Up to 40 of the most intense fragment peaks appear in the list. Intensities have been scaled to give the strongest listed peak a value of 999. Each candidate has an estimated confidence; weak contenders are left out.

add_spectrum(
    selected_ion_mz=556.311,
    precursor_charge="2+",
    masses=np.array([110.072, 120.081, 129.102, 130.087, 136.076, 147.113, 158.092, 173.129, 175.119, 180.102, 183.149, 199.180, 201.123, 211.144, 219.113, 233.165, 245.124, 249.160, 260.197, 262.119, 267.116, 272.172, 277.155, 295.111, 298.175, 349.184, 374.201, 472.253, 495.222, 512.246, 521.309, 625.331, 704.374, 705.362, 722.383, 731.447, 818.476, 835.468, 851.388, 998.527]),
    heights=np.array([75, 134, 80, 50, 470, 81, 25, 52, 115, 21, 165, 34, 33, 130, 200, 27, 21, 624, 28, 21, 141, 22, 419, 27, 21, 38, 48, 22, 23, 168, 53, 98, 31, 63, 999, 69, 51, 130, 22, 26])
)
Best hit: LYIPLYSSR [firm, 99%]
Chemical formula: C53H82N12O14 | Calculated mass: 1110.6073 Da | Share of listed intensity explained: 73% | Bond coverage: 7 of 8
Matched peaks:
m/z 175.119: y1
m/z 349.184: y3
m/z 512.246: y4
m/z 625.331: y5
m/z 722.383: y6
m/z 835.468: y7
m/z 998.527: y8
m/z 277.155: b2
m/z 158.092: y1-NH3
m/z 245.124: y2-NH3
m/z 495.222: y4-NH3
m/z 704.374: y6-H2O
m/z 705.362: y6-NH3
m/z 249.160: a2
m/z 183.149: int(IP-CO)
m/z 211.144: int(IP)
m/z 136.076: immonium Y

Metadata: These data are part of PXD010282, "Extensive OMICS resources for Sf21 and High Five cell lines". Species in the dataset: Spodoptera frugiperda and Trichoplusia ni. The sample: strain: Sf21; material: cells; extract: tryptic peptides, high pH reversed-phase prefractionated; method: MaxQuant Andromeda peak list, HCD FTMS. The protease used was trypsin. These are deconvoluted peaks, so an ion of higher charge, the precursor included, can appear at its 1+ m/z.